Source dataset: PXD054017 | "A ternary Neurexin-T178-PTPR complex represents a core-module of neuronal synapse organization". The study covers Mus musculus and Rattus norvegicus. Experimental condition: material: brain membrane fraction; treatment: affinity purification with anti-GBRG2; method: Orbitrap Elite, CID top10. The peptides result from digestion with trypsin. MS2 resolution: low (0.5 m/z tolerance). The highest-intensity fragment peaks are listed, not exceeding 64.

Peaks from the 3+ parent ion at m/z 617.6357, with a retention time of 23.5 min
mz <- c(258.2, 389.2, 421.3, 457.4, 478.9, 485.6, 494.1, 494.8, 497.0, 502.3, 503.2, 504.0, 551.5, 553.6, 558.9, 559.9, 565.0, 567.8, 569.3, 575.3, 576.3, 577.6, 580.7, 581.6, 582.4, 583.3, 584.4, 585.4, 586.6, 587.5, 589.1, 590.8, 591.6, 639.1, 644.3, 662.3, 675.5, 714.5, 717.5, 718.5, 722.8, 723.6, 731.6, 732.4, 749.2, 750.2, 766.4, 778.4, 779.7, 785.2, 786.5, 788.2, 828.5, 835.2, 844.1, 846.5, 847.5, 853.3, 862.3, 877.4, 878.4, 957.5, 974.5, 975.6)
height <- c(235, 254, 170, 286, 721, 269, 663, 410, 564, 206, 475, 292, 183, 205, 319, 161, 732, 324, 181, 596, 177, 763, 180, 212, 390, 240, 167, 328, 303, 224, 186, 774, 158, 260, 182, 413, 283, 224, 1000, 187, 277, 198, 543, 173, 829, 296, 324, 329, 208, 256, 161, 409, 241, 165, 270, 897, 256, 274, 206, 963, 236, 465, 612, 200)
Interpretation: C(+57.02)REESSKQESQLLEK [very high]
Theoretical neutral mass: 1849.8840 Da
Error: +0.7 ppm
Matched intensity: 40%
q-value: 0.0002
Source protein: Centrosomal protein of 170 kDa (Cep170, Q6A065)
Location: 768-782
Protein's organism: Mus musculus
Order not fixed by the main ion series: C1-E4, S10-Q11, E14-K15
What each peak is: y_2-H2O at 258.2; y_3 at 389.2; y_4 at 502.3; b_8(2+) at 503.2; b_9(2+) at 567.8; b_4 at 575.3; b_4 iso1 at 576.3; y_11(2+) at 639.1; b_5 at 662.3; b_11(2+) at 675.5; y_6 at 717.5; y_6 iso1 at 718.5; b_6 at 749.2; b_6 iso1 at 750.2; b_13(2+) at 788.2; y_7 at 846.5; y_7 iso1 at 847.5; b_7 at 877.4; b_7 iso1 at 878.4; y_8 at 974.5; y_8 iso1 at 975.6